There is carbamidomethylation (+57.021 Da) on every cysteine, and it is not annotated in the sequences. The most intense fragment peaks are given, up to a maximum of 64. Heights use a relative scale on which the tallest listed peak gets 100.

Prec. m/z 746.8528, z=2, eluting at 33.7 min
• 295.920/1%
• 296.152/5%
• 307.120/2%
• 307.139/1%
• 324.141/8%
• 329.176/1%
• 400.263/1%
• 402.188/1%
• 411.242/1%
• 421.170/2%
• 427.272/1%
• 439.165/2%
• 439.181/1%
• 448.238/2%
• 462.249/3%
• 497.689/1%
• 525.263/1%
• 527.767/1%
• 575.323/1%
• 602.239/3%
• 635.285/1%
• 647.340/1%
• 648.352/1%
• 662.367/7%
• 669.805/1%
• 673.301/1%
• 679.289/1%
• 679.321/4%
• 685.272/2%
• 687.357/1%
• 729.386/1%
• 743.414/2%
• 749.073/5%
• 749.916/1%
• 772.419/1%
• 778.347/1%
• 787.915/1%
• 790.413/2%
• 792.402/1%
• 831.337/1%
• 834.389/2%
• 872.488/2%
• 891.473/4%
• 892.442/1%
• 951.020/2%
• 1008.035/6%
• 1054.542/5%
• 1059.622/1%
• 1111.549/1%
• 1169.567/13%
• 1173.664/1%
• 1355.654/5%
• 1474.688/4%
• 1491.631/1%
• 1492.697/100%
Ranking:
1. HWDYTQSIGVMR | 0.99
Matched intensity: 73% | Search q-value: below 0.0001 | Protein match: VWA domain-containing protein (CCNA_02155, A0A0H3C952) | Species: Caulobacter vibrioides | Measured neutral mass: 1491.691 Da
Marked peaks: 296.152: a2 | 324.141: b2 | 421.170: b3-H2O | 439.165: b3 | 462.249: y4 | 527.767: y9²⁺ | 575.323: y5 | 602.239: b4 | 662.367: y6 | 669.805: y11-NH3²⁺ | 685.272: b5-H2O | 772.419: y7-H2O | 790.413: y7 | 831.337: b6 | 891.473: y8 | 1054.542: y9 | 1169.567: y10 | 1355.654: y11 | 1492.697: prec

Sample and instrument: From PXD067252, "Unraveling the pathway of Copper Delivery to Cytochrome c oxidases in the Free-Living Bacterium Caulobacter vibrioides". Species sampled: Caulobacter vibrioides NA1000. Sample conditions: strain: NA1000; material: whole cells. The digestion used trypsin. The instrument in this experiment was timsTOF Pro.